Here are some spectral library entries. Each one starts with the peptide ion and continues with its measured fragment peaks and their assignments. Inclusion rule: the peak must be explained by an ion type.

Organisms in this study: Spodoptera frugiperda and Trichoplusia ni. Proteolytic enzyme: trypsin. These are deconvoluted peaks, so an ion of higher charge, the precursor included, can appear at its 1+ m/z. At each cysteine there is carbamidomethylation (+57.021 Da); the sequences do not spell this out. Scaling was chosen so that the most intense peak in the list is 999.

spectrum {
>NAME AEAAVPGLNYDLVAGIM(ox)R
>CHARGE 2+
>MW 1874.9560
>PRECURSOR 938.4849
| m/e | I | Ion |
| --- | --- | --- |
| 136.076 | 48 | imm Y |
| 175.119 | 67 | y1 |
| 201.087 | 221 | b2 |
| 242.150 | 115 | int(AAV) |
| 268.166 | 56 | int(AVP) |
| 272.124 | 599 | b3 |
| 315.166 | 140 | a4 |
| 343.161 | 441 | b4 |
| 371.193 | 92 | int(EAAV) |
| 382.208 | 64 | int(PGLN) |
| 414.234 | 88 | a5 |
| 442.229 | 40 | b5 |
| 492.260 | 47 | y4 |
| 499.299 | 48 | y5-CH4SO |
| 563.299 | 77 | y5 |
| 660.299 | 41 | int(PGLNYD) |
| 662.367 | 44 | y6 |
| 711.451 | 104 | y7-CH4SO |
| 775.452 | 72 | y7 |
| 826.479 | 55 | y8-CH4SO |
| 890.476 | 60 | y8 |
| 989.538 | 47 | y9-CH4SO |
| 1053.544 | 45 | y9 |
| 1103.587 | 48 | y10-CH4SO |
| 1167.583 | 51 | y10 |
| 1273.696 | 53 | y12-CH4SO |
| 1370.744 | 999 | y13-CH4SO |
| 1434.740 | 456 | y13 |
}
Match probability: 99%

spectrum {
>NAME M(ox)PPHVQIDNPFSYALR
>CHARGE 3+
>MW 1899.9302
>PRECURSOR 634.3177
| m/e | I | Ion |
| --- | --- | --- |
| 110.072 | 290 | imm H |
| 120.081 | 439 | imm F |
| 136.076 | 258 | imm Y |
| 175.119 | 456 | y1 |
| 288.203 | 109 | y2 |
| 359.240 | 198 | y3 |
| 522.305 | 269 | y4 |
| 578.274 | 106 | b5 |
| 609.336 | 999 | y5 |
| 642.337 | 190 | b6-CH4SO |
| 706.334 | 412 | b6 |
| 756.405 | 543 | y6 |
| 853.457 | 756 | y7 |
| 934.448 | 239 | b8 |
| 967.496 | 138 | y8 |
| 1031.457 | 97 | b9-NH3 |
| 1048.488 | 426 | b9 |
}
Match probability: 99%

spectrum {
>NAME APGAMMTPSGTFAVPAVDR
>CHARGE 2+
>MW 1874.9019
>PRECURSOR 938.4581
| m/e | I | Ion |
| --- | --- | --- |
| 120.081 | 79 | imm F |
| 141.102 | 89 | a2 |
| 155.081 | 68 | int(PG) |
| 169.097 | 85 | b2 |
| 171.113 | 26 | int(AV) |
| 175.119 | 238 | y1 |
| 226.118 | 327 | b3 |
| 268.167 | 27 | int(AVP) |
| 269.161 | 113 | a4 |
| 297.155 | 158 | b4 |
| 357.159 | 168 | int(PGAM) |
| 400.201 | 47 | a5 |
| 428.196 | 117 | b5 |
| 488.199 | 80 | int(PGAMM) |
| 540.277 | 50 | y5-NH3 |
| 557.304 | 335 | y5 |
| 559.234 | 48 | b6 |
| 561.266 | 46 | int(PSGTFA) |
| 656.374 | 57 | y6 |
| 727.413 | 51 | y7 |
| 874.486 | 57 | y8 |
| 1032.543 | 84 | y10 |
| 1119.581 | 73 | y11 |
| 1198.621 | 52 | y12-H2O |
| 1216.632 | 999 | y12 |
| 1317.681 | 252 | y13 |
| 1430.709 | 27 | y14-H2O |
| 1448.717 | 222 | y14 |
| 1579.762 | 121 | y15 |
| 1707.808 | 48 | y17 |
}
Match probability: 99%